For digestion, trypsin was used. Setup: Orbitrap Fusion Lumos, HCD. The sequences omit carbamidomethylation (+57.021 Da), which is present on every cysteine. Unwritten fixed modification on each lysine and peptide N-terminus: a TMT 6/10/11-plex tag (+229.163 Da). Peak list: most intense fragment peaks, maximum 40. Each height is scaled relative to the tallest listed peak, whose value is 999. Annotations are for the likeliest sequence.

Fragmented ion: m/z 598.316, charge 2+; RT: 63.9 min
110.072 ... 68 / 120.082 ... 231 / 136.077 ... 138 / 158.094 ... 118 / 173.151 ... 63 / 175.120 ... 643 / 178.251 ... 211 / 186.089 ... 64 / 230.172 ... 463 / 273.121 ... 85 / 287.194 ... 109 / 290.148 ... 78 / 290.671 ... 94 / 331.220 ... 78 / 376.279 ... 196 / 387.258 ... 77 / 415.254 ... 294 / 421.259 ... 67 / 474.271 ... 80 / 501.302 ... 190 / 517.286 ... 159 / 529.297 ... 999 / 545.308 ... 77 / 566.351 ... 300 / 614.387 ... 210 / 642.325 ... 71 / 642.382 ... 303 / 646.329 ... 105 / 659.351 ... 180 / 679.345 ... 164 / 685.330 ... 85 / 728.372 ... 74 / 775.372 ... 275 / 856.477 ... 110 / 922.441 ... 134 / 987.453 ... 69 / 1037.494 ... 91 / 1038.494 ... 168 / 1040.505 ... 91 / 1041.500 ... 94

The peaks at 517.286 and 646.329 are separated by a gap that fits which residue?
The match is glutamate (E): gap 129.043, residue mass 129.043.

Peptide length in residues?
It contains 8 residues.

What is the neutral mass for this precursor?
1194.617 Da, obtained as 2 × (m/z − 1.00728).

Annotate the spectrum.
Imm-F at 120.082, y1-NH3 at 158.094, y1 at 175.120, intact tag at 230.172, b1 at 331.220, y3 at 421.259, b3 at 517.286, b4 at 646.329, y5 at 679.345, b5 at 775.372, b6 at 922.441

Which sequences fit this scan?
* TADEEFVR	99%

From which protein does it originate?
non-specific serine/threonine protein kinase (Dhaf_3844, B8FS72), residues 45 to 52.

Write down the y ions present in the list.
y1, y3 and y5.

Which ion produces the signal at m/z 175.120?
Peak m/z 175.120 -> y1: the last residue (R), charge 1+.